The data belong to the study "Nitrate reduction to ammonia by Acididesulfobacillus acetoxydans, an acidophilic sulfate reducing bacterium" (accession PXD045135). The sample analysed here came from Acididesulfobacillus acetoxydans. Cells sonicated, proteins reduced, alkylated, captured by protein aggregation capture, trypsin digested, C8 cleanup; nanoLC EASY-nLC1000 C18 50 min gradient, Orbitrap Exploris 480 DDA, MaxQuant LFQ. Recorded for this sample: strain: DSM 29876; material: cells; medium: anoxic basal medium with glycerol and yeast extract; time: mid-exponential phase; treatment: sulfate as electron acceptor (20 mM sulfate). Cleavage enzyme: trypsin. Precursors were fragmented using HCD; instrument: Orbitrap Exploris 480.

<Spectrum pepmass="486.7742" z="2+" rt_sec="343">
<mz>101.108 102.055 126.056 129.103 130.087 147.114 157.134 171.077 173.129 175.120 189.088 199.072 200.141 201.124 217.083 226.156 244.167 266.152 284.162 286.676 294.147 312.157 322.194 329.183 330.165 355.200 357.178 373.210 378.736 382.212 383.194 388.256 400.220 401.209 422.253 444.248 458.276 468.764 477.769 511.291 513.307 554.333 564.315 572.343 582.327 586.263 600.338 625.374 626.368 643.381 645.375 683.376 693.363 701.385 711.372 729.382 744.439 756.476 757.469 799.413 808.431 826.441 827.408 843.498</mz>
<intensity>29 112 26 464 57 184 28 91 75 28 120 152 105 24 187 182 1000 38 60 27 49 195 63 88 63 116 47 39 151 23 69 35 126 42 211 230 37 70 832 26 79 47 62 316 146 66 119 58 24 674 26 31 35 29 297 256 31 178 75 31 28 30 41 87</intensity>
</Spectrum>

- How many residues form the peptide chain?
  The peptide is 9 residues long.

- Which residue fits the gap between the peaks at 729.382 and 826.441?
  They sit 97.059 apart, and that matches proline (P) (residue mass 97.053).

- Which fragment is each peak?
  147.114	y(1) +K
244.167	y(2) +P
373.210	y(3) +E
444.248	y(4) +A
572.343	y(5) +K
286.676	y(5)²⁺
643.381	y(6) +A
322.194	y(6)²⁺
378.736	y(7)²⁺ +I
843.498	y(8) +S
422.253	y(8)²⁺
217.083	b(2) +ES
330.165	b(3) +I
401.209	b(4) +A
600.338	b(6) +KA
729.382	b(7) +E
826.441	b(8) +P
129.103	y(1)-H2O
130.087	y(1)-NH3
226.156	y(2)-H2O
355.200	y(3)-H2O
554.333	y(5)-H2O
625.374	y(6)-H2O
199.072	b(2)-H2O
312.157	b(3)-H2O
383.194	b(4)-H2O
511.291	b(5)-H2O
582.327	b(6)-H2O
711.372	b(7)-H2O
808.431	b(8)-H2O
102.055	a(1)
189.088	a(2)
701.385	a(7)
477.769	p-H2O²⁺
173.129	internal SI-CO
200.141	internal AK
201.124	internal SI
329.183	internal KAE
400.220	internal AKAE
101.108	immonium K

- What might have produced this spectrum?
  * ESIAKAEPK, probability 99%